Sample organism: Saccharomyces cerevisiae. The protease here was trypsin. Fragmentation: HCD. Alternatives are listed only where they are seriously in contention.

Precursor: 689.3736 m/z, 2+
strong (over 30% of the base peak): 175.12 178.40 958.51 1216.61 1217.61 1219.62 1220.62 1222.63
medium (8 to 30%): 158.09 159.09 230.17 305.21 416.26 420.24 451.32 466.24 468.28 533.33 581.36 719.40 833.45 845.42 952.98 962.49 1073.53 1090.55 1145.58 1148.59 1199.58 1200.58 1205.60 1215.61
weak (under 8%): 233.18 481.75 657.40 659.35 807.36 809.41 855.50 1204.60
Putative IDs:
1. (tmtpro)-DIWNEQIR | almost certain
Calculated monoisotopic mass: 1376.7373 Da | Precursor error: -3.4 ppm | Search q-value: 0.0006 | Source protein: MICOS complex subunit MIC12 (MIC12, P38341) | Residues: 87-94 | Precursor neutral mass: 1376.733 Da | Residues the ladder does not order: none
Peaks accounted for: 958.51 is y_7; 175.12 is y_1; 420.24 is b_1; 533.33 is b_2; 416.26 is y_3; 305.21 is whole tag; 719.40 is b_3; 962.49 is b_5; 833.45 is b_4; 845.42 is y_6; 1090.55 is b_6; 159.09 is imm(W); 158.09 is y_1-NH3; 659.35 is y_5